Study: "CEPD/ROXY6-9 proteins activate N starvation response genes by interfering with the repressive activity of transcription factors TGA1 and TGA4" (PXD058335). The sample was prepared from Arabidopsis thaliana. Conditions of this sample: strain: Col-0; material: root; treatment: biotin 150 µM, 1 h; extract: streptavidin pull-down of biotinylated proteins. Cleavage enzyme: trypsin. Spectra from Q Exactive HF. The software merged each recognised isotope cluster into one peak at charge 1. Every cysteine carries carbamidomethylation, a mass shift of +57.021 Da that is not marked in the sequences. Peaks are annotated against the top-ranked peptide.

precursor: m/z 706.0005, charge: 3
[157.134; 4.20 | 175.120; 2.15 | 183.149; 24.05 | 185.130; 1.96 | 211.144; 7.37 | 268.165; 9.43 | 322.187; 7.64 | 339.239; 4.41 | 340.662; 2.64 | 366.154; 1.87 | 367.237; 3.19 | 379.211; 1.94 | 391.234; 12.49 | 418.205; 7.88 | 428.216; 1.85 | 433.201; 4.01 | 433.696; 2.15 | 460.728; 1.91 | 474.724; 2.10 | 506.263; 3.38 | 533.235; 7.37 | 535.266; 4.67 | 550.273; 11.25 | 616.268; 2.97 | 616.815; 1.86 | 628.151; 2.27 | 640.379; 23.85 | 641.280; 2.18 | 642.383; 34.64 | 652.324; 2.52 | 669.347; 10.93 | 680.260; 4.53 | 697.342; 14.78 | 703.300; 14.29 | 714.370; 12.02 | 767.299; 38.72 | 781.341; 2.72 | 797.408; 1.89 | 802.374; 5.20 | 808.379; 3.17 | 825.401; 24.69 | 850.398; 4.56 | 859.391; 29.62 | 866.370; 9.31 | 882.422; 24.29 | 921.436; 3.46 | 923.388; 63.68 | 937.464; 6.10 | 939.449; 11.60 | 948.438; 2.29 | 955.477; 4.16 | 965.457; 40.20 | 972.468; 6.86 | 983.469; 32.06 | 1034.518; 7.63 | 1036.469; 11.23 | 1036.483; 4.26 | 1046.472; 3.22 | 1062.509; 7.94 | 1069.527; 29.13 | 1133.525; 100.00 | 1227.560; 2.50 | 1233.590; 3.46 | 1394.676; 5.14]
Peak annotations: a2 = 157.134, y1 = 175.120, int PI-28 = 183.149, b2 = 185.130, int PI = 211.144, int PIG = 268.165, b3 = 322.187, b7-17^2 = 340.662, int HGGN = 366.154, b4 = 379.211, y3 = 418.205, b9-17^2 = 433.201, y4 = 533.235, b6 = 550.273, y5-64 = 616.268, b13-18^2 = 616.815, a7 = 669.347, y5 = 680.260, b7 = 697.342, y6-64 = 703.300, y6 = 767.299, a8 = 797.408, y7-64 = 802.374, b8-17 = 808.379, b8 = 825.401, y8-64 = 859.391, y7 = 866.370, b9 = 882.422, y8 = 923.388, a10 = 955.477, b10-18 = 965.457, y9-64 = 972.468, b10 = 983.469, y9 = 1036.469, b11-18 = 1062.509, y10-64 = 1069.527, y10 = 1133.525
Candidate: AIHGGNFQGTPIGVSM[Oxidation]DNT[Formyl]R (85%)
Formula: C88H138N28O31S; Mass error: -0.3 ppm; Bond coverage: 16 of 19; Precursor neutral mass: 2114.980 Da; Order not shown by the fragments: A1-I2, G5-N6, N18-T19